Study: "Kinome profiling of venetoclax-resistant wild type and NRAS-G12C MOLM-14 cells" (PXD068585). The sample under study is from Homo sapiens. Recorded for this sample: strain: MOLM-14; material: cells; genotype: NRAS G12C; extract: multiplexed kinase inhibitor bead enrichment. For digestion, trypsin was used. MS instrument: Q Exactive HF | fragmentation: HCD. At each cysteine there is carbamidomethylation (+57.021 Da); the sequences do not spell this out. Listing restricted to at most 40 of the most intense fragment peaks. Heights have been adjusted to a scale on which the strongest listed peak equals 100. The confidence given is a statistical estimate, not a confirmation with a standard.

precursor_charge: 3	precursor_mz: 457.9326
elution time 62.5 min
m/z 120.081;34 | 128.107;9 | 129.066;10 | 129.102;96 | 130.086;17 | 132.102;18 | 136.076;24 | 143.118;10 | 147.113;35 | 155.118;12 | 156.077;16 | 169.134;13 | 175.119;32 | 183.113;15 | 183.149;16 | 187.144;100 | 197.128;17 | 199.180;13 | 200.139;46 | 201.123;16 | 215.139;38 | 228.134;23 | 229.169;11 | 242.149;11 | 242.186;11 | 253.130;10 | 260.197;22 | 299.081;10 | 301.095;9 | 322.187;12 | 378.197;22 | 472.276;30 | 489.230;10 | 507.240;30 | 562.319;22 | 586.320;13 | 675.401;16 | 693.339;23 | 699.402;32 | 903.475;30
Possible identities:
- NLLKPISVEGSSK (99%)
Molecular formula: C60H106N16O20; Error: -0.7 ppm; Explained intensity: 35%; Backbone bonds with an ion: 6 of 12; Stretches of unproven order: N1-L2, L3-K4, P5-I6, S7-V8, G10-S12
Assignments: 147.113 y1, 378.197 y4, 507.240 y5, 693.339 y7, 903.475 y9, 228.134 b2, 129.102 y1-H2O, 130.086 y1-NH3, 489.230 y5-H2O, 200.139 a2